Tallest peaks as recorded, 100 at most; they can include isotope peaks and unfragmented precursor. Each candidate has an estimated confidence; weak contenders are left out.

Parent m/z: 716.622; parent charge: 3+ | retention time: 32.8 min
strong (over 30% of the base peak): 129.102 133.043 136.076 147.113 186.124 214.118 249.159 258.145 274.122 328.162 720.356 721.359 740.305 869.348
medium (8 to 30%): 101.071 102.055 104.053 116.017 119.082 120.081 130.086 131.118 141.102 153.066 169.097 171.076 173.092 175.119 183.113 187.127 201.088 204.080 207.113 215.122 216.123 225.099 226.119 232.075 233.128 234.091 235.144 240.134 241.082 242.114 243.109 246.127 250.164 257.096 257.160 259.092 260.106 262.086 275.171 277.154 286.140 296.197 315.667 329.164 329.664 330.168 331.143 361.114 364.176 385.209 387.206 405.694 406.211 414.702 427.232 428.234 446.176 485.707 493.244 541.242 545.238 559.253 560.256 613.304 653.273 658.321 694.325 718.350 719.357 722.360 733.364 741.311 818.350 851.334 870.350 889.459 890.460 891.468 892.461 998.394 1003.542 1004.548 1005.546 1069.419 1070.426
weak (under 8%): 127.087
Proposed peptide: LC[Carbamidomethyl]LGDVC[Carbamidomethyl]TC[Carbamidomethyl]AEESC[Carbamidomethyl]SMQK [99%]
Share of listed intensity explained: 39% | Backbone bonds with an ion: 14 of 17 | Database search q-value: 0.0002 | Measured neutral mass: 2146.844 Da
Fragment ions: 101.07 -> Imm-Q, 102.06 -> Imm-E, 104.05 -> Imm-M, 129.10 -> y1-H2O+, 130.09 -> y1-NH3+, 133.04 -> Imm-C(cam), 147.11 -> y1+, 246.13 -> a2+, 257.16 -> y2-H2O+, 258.15 -> y2-NH3+, 274.12 -> b2+, 275.17 -> y2+, 286.14 -> int(LGD), 331.14 -> int(C[Carbamidomethyl]LG), 361.11 -> int(C[Carbamidomethyl]AE), 385.21 -> int(LGDV), 387.21 -> b3+, 406.21 -> y3+, 493.24 -> y4+, 541.24 -> b5-H2O+, 559.25 -> b5+, 560.26 -> b5+ 13C, 653.27 -> y5+, 658.32 -> b6+, 740.31 -> y6+, 741.31 -> y6+ 13C, 818.35 -> b7+, 851.33 -> y7-H2O+, 869.35 -> y7+, 870.35 -> y7+ 13C, 998.39 -> y8+, 1069.42 -> y9+, 1070.43 -> y9+ 13C

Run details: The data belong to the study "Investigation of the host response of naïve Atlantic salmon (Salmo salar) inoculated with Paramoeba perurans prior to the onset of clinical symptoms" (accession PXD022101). Taxon: Salmo salar. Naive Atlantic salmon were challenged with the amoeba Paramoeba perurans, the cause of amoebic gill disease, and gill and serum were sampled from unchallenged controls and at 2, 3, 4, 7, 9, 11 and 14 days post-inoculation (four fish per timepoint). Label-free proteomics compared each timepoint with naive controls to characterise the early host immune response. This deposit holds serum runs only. Sample conditions: material: blood serum. The peptides result from digestion with trypsin. Mass spectrometer Q Exactive, fragmentation HCD.